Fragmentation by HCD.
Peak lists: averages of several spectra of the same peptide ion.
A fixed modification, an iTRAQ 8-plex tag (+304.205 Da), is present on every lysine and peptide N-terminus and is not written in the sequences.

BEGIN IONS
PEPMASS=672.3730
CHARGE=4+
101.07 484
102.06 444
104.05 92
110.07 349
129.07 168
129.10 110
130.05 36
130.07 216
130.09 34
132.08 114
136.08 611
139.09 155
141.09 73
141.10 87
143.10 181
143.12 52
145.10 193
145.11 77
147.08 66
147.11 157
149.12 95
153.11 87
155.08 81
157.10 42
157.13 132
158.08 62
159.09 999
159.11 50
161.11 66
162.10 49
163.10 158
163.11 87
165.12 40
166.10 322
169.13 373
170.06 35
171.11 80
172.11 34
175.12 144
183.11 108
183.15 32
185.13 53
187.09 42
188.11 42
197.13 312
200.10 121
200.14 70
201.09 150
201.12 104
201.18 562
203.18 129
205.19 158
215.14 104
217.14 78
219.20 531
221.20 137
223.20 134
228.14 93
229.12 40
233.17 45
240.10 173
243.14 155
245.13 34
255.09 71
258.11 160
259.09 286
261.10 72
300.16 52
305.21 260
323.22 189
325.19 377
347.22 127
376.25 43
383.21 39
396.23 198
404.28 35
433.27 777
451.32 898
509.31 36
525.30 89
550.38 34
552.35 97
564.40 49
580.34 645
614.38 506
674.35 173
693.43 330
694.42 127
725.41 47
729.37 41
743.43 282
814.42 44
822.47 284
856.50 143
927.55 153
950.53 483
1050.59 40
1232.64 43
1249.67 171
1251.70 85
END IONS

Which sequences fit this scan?
QFLEQVAEWPVQALEYK 99%

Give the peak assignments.
imm W	159.09
y1	451.32
b1	433.27
b2	580.34
imm Y	136.08
y2	614.38
imm Q	101.07
b5	950.53
imm E	102.06
int PVQ	325.19
b3	693.43
b4	822.47
y3	743.43
tag ion	305.21
int PVQA	396.23
b8	1249.67
y5	927.55
y4	856.50
b3 M+1	694.42
a2	552.35
int VAE	300.16
y3-H2O	725.41
b8-NH3	1232.64
int WPV	383.21
int PVQAL	509.31